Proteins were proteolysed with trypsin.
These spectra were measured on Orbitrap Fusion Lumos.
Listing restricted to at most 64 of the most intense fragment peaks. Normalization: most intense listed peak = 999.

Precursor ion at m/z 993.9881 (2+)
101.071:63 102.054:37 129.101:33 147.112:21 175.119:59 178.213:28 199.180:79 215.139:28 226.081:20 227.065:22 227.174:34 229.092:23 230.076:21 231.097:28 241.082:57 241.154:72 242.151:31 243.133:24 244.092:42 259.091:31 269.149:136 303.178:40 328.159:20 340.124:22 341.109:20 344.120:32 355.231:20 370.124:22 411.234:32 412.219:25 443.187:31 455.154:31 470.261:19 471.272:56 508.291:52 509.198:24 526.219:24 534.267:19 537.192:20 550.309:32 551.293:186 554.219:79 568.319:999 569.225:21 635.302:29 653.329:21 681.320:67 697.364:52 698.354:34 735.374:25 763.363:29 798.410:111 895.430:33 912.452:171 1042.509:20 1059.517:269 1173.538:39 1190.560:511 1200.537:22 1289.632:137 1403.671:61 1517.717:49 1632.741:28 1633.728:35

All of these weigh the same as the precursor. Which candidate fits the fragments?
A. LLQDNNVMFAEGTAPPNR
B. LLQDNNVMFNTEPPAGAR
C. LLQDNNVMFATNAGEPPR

Option B: LLQDNNVMFNTEPPAGAR.

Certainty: very strong, 99%
Fragment assignments: 175.119: y(1); 303.178: y(3); 568.319: y(6); 697.364: y(7); 798.410: y(8); 912.452: y(9); 1059.517: y(10); 1190.560: y(11); 1289.632: y(12); 1403.671: y(13); 1517.717: y(14); 1632.741: y(15); 227.174: b(2); 355.231: b(3); 470.261: b(4); 551.293: y(6)-NH3; 895.430: y(9)-NH3; 1173.538: y(11)-NH3; 681.320: b(6)-NH3; 199.180: a(2); 229.092: internal-NN; 230.076: internal-DN; 231.097: internal-TE; 242.151: internal-LQ; 244.092: internal-QD; 328.159: internal-NNV; 344.120: internal-DNN; 443.187: internal-DNNV; 101.071: Q immonium; 102.054: E immonium